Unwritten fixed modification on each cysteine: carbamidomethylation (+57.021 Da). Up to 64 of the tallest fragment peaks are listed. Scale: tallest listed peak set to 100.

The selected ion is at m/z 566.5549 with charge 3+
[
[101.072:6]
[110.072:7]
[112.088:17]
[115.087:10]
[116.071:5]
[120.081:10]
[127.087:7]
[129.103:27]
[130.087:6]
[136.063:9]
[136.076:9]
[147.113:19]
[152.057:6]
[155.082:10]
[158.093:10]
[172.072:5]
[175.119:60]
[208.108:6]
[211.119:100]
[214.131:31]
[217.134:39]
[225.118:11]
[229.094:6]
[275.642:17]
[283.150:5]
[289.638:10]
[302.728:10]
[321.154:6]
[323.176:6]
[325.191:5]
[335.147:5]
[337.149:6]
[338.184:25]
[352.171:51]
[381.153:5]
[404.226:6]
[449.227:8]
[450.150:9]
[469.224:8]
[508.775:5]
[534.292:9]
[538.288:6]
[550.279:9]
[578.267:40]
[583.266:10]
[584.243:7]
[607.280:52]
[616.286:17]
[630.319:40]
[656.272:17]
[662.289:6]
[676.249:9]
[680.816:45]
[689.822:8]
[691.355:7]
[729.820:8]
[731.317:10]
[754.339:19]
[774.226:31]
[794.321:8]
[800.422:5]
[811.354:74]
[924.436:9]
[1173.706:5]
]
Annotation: 112.088 (immonium R-17); 136.076 (immonium Y); 158.093 (y1-17); 175.119 (y1); 214.131 (b2); 229.094 (internal-GGN); 283.150 (b3-98); 321.154 (y2-17); 338.184 (y2); 450.150 (b4-98); 469.224 (y3); 583.266 (y4); 676.249 (b6-98); 754.339 (y6); 774.226 (b6); 794.321 (y7-17); 811.354 (y7); 924.436 (y8)
Proposed peptide: RGS(ph)S(ph)PELGGNNMYR (confidence 99%)
Formula: C62H102N22O28P2S | Intensity explained: 33% | Cleavages seen: 8 of 13 | Protein: histidine kinase (NCU01823, Q7RWB9) | Taxon: Neurospora crassa | Order not fixed by the main ion series: R1-G2, S3-E6, G9-N10

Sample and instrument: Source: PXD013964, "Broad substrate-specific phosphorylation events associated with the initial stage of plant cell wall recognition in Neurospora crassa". The sample analysed here came from Neurospora crassa. Conditions of this sample: strain: FGSC 2489; genotype: wild type; medium: Vogel's salts, pre-grown on 2% sucrose; treatment: D-glucose; dose: 2 mM; time: 2 minute; extract: IMAC phosphopeptide enrichment. Proteins were proteolysed with trypsin. The spectra were recorded on Q Exactive.